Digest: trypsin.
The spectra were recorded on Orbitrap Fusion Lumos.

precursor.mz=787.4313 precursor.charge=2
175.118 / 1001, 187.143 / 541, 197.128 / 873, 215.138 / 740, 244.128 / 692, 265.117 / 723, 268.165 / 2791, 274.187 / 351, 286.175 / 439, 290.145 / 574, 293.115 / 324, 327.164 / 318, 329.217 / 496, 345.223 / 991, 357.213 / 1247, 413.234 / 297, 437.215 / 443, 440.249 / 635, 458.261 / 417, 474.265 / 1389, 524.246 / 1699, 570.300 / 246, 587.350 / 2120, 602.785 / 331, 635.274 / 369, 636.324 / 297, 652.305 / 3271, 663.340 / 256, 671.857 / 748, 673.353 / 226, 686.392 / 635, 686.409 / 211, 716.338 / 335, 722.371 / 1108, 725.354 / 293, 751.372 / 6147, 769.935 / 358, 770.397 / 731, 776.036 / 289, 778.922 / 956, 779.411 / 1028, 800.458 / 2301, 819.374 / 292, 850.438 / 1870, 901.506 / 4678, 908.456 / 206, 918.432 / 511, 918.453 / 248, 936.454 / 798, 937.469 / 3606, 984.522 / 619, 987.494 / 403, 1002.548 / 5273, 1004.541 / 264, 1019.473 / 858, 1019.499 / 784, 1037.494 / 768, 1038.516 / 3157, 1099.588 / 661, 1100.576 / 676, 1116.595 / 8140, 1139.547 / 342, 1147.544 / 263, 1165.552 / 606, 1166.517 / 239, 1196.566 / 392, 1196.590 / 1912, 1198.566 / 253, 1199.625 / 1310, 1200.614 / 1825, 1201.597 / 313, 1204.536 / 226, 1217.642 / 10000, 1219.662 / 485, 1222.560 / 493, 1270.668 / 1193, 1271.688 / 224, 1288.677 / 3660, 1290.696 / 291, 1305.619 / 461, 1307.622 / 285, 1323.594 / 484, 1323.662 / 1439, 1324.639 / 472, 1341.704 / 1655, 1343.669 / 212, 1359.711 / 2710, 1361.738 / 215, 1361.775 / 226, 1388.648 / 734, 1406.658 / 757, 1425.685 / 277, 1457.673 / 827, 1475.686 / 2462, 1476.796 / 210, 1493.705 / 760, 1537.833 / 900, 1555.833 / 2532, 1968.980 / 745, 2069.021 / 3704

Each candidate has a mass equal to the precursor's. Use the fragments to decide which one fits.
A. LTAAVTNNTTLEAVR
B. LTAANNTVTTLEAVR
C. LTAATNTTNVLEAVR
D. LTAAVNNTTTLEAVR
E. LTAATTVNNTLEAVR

C, i.e. LTAATNTTNVLEAVR.

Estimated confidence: firm
Annotated peaks:
175.12 y1
274.19 y2
345.22 y3
474.27 y4
587.35 y5
686.41 y6
800.46 y7
901.51 y8
1002.55 y9
1116.60 y10
1217.64 y11
1288.68 y12
1359.71 y13
215.14 b2
286.18 b3
357.21 b4
458.26 b5
673.35 b7
987.49 b10
1100.58 b11
1199.63 y11-H2O
1200.61 y11-NH3
1270.67 y12-H2O
636.32 y12-NH3(2+)
1341.70 y13-H2O
671.86 y13-NH3(2+)
722.37 y14-NH3(2+)
197.13 b2-H2O
268.17 b3-H2O
440.25 b5-H2O
187.14 a2
329.22 a4
778.92 parent-NH3(2+)
244.13 internal TAA
413.23 internal VLEA